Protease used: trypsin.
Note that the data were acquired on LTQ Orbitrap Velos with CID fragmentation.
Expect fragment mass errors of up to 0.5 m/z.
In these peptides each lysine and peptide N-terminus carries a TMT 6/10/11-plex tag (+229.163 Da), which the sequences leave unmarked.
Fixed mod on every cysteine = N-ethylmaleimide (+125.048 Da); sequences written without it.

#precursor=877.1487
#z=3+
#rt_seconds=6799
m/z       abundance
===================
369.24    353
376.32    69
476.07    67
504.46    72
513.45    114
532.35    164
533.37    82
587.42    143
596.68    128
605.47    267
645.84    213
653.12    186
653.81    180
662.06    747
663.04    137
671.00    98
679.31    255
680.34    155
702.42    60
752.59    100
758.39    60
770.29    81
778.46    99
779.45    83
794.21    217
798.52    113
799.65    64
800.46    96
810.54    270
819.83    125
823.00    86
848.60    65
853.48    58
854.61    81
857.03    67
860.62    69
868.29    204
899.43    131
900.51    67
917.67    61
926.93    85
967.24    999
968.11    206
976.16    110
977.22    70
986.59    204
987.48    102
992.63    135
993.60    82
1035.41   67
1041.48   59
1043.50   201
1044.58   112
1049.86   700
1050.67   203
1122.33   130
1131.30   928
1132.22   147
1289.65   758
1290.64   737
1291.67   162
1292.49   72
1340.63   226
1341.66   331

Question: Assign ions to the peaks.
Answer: [(369.24, "y3"), (532.35, "y4"), (679.31, "y5"), (778.46, "y6"), (992.63, "y8"), (1289.65, "y11"), (645.84, "y11^2"), (794.21, "y14^2"), (587.42, "b4"), (798.52, "b6"), (899.43, "b7"), (986.59, "b8"), (1043.50, "b9"), (1340.63, "b12"), (671.00, "b12^2"), (819.83, "b15^2"), (926.93, "b17^2"), (976.16, "b18^2"), (1049.86, "b19^2"), (1131.30, "b20^2"), (857.03, "y16-18^2"), (605.47, "b11-18^2"), (662.06, "b12-18^2"), (810.54, "b15-18^2"), (917.67, "b17-18^2"), (967.24, "b18-18^2"), (770.29, "b14^2 or a6"), (799.65, "b6 isotope"), (900.51, "b7 isotope"), (987.48, "b8 isotope"), (993.60, "y8 isotope"), (1044.58, "b9 isotope"), (1290.64, "y11 isotope")]

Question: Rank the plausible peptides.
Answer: TQAGPNTSGPSLPTVLTVFYPPR 0.99